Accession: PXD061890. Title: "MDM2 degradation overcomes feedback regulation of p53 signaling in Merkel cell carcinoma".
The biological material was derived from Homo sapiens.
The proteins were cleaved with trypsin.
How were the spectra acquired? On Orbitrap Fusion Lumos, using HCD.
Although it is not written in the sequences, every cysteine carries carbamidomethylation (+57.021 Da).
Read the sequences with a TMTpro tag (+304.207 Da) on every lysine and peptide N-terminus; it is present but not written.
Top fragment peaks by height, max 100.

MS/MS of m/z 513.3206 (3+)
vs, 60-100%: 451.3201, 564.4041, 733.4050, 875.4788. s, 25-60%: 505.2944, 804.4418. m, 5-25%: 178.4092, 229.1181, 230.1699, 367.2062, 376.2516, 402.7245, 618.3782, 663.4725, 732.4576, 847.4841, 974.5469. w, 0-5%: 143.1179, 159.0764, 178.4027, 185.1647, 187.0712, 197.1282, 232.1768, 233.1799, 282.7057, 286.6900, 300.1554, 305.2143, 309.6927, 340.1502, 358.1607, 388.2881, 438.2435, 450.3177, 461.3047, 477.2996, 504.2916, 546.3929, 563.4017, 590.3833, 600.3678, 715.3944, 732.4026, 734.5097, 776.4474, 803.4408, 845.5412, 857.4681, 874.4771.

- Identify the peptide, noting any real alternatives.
  AELDAAVLK (99%)

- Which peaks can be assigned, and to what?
  - DA-CO internal, 159.0764
- DA internal, 187.0712
- LD internal, 229.1181
- y2 2+, 282.7057
- LDA internal, 300.1554
- cleaved tag, 305.2143
- ELD-H2O internal, 340.1502
- ELD internal, 358.1607
- b1, 376.2516
- y1, 451.3201
- a2, 477.2996
- b2, 505.2944
- y2-H2O, 546.3929
- y2, 564.4041
- a3, 590.3833
- b3-H2O, 600.3678
- b3, 618.3782
- y3, 663.4725
- b4-H2O, 715.3944
- b4, 733.4050
- y4, 734.5097
- a5, 776.4474
- b5, 804.4418
- a6, 847.4841
- b6-H2O, 857.4681
- b6, 875.4788
- b7, 974.5469

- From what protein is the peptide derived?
  Putative GTP-binding protein 6 (GTPBP6, O43824), residues 449 to 457.

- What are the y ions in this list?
  y1, y2, y3 and y4.